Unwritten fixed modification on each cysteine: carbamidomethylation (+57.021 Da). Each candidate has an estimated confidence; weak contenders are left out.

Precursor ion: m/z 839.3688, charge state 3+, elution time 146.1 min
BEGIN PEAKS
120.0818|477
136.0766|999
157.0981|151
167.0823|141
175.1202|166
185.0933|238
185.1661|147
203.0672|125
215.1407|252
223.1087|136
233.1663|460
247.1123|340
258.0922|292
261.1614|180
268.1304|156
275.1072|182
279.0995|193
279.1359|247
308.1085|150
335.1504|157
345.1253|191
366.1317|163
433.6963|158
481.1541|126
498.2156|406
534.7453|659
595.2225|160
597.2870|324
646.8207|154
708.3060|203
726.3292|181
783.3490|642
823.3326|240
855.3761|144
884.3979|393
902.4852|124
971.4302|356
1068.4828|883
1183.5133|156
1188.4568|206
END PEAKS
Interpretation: FLPCSSYIDSYDPSTGEVYCR, probability 99%
Theoretical neutral mass: 2515.0672 Da
Precursor mass error: +6.9 ppm
Matched intensity: 78%
Species: Homo sapiens
Neutral mass: 2515.085 Da
Annotation: 120.0818 = F immonium; 136.0766 = Y immonium; 157.0981 = internal-PS-CO; 167.0823 = internal-PS-H2O; 175.1202 = y1+; 185.0933 = internal-PS; 203.0672 = internal-DS; 233.1663 = a2+; 258.0922 = internal-PC; 261.1614 = b2+; 279.0995 = internal-YD; 335.1504 = y2+; 345.1253 = internal-PCS; 366.1317 = internal-DSY; 433.6963 = y7-H2O++; 498.2156 = y3+; 534.7453 = y9++; 595.2225 = internal-PCSSY; 597.2870 = y4+; 708.3060 = internal-PCSSYI; 726.3292 = y5+; 783.3490 = y6+; 855.3761 = b7+; 884.3979 = y7+; 971.4302 = y8+; 1068.4828 = y9+; 1183.5133 = y10+

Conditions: Species of origin: Homo sapiens. Protease for the digest: trypsin. Fragmentation technique: HCD.